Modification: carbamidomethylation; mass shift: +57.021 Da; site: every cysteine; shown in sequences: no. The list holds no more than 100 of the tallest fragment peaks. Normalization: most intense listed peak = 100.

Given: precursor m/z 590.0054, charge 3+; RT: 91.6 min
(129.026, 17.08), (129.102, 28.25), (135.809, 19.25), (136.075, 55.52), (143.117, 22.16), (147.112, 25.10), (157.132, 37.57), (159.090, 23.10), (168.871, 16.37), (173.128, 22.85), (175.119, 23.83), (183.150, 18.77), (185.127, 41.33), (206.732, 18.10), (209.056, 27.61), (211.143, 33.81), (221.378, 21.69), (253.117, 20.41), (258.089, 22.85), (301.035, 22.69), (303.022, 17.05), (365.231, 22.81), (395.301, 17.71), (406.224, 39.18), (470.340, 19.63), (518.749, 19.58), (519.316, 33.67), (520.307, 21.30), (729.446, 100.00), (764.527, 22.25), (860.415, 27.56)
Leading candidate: ALAPCLSNIVPLISATK
P(correct): 0.90
Also possible: nothing close
Chemical formula: C79H138N20O23S; Error: -1.2 ppm; Matched intensity: 38%; Bonds covered: 5 of 16; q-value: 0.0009; From protein: Glycerol-3-phosphate dehydrogenase [NAD(P)+] (gpsA, A0A0K2G7I1); Position in protein: 95-111; Protein's organism: Nitrospira moscoviensis; Order not shown by the fragments: A1-L2, A3-V10, P11-L12, S14-T16
Labelled peaks: 147.112: y1 | 406.224: y4 | 519.316: y5 | 729.446: y7 | 365.231: y7++ | 185.127: b2 | 129.102: y1-H2O | 157.132: a2

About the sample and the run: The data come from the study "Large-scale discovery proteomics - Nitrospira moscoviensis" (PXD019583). Source species: Nitrospira moscoviensis. Proteins were cut into peptides with trypsin. Acquisition was done on Q Exactive.